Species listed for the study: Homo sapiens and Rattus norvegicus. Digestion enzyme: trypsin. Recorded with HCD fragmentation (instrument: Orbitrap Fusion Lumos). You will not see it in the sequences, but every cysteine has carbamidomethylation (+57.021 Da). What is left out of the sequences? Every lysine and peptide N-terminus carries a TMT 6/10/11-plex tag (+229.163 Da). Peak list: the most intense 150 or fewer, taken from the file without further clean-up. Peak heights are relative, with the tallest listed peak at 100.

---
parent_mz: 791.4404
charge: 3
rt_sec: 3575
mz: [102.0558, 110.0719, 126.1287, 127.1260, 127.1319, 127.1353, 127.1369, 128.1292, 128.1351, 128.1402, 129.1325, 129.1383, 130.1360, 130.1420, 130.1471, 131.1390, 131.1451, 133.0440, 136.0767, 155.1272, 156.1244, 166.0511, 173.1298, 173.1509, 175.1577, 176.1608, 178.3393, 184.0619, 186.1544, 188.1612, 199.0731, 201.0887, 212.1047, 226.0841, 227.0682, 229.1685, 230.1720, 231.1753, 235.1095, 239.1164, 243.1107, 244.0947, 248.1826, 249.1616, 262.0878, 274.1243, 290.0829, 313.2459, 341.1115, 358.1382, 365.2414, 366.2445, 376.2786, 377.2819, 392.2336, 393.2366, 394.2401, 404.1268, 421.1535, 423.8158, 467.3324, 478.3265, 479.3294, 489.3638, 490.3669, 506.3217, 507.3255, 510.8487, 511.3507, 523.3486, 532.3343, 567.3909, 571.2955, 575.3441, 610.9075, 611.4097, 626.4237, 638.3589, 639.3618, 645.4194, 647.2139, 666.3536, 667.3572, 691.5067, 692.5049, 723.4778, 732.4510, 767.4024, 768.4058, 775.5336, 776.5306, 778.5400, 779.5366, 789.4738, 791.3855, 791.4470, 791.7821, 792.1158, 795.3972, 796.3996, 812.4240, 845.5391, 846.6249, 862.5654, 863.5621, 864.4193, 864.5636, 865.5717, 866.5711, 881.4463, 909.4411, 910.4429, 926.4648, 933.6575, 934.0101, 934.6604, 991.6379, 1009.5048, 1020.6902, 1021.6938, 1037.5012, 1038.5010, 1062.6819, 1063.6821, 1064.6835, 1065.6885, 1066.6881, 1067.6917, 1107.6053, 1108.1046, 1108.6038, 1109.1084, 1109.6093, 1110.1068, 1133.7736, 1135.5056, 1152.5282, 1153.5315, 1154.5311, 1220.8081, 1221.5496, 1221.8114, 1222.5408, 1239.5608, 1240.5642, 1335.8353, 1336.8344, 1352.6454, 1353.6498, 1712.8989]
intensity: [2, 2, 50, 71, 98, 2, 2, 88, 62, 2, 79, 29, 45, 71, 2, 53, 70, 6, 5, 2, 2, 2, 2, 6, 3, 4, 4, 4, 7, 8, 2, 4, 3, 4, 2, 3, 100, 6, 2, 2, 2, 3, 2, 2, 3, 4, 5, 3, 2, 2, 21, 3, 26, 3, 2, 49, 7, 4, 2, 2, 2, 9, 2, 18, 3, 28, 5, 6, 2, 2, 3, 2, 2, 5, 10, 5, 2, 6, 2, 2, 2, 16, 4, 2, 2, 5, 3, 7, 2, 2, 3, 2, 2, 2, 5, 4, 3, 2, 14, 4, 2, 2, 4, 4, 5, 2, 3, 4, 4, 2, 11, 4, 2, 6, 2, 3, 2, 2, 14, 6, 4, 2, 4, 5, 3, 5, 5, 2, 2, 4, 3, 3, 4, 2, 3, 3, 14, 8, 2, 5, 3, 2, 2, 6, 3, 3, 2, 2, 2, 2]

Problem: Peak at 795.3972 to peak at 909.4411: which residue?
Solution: The observed gap, 114.0439, agrees with the residue mass of asparagine (N), 114.0429.

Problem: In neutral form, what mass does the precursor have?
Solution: The m/z less the proton mass (1.00728), all multiplied by 3, is 2371.299 Da.

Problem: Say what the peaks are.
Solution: 102.0558 imm. E, 126.1287 tag reporter, 127.1260 tag reporter, 127.1319 tag reporter, 127.1353 tag reporter, 127.1369 tag reporter, 128.1292 tag reporter, 128.1351 tag reporter, 128.1402 tag reporter, 129.1325 tag reporter, 129.1383 tag reporter, 130.1360 tag reporter, 130.1420 tag reporter, 130.1471 tag reporter, 131.1390 tag reporter, 131.1451 tag reporter, 133.0440 imm. C(cam), 136.0767 imm. Y, 226.0841 internal EN-H2O, 230.1720 cleaved tag, 231.1753 cleaved tag isotope, 243.1107 internal NQ, 244.0947 internal EN, 262.0878 internal CE-CO, 274.1243 internal IC, 290.0829 internal CE, 358.1382 internal NQD, 365.2414 a1, 366.2445 a1 isotope, 376.2786 y1, 377.2819 y1 isotope, 393.2366 b1, 394.2401 b1 isotope, 404.1268 internal CEN, 423.8158 y3^2, 467.3324 y4^2, 478.3265 a2, 479.3294 a2 isotope, 489.3638 y2, 490.3669 y2 isotope, 506.3217 b2, 507.3255 b2 isotope, 510.8487 y5^2, 511.3507 y5^2 isotope, 532.3343 internal SSK, 567.3909 y6^2, 610.9075 y7^2, 611.4097 y7^2 isotope, 638.3589 a3, 639.3618 a3 isotope, 645.4194 internal ISSK, 666.3536 b3, 667.3572 b3 isotope, 732.4510 y9^2, 767.4024 a4, 768.4058 a4 isotope, 789.4738 y10^2, 791.4470 precursor^3, 791.7821 precursor^3 isotope, 792.1158 precursor^3 2nd isotope, 795.3972 b4, 796.3996 b4 isotope, 846.6249 y3, 881.4463 a5, 909.4411 b5, 910.4429 b5 isotope, 933.6575 y4, 934.0101 y12^2, 934.6604 y4 isotope, 1009.5048 a6, 1020.6902 y5, 1021.6938 y5 isotope, 1037.5012 b6, 1038.5010 b6 isotope, 1133.7736 y6, 1135.5056 b7-NH3, 1152.5282 b7, 1153.5315 b7 isotope, 1154.5311 b7 2nd isotope, 1220.8081 y7, 1221.5496 b8-H2O, 1221.8114 y7 isotope, 1239.5608 b8, 1240.5642 b8 isotope, 1335.8353 y8, 1336.8344 y8 isotope, 1352.6454 b9, 1353.6498 b9 isotope

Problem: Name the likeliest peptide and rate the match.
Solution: YICENQDSISSKLK, probability 0.99

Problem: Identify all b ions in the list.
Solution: b1, b2, b3, b4, b5, b6, b7, b8 and b9.

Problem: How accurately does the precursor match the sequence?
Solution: Error in ppm: -1.4 (calculated m/z 791.4415).

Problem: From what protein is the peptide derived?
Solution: Albumin (ALB, P02768, Homo sapiens), residues 287 to 300.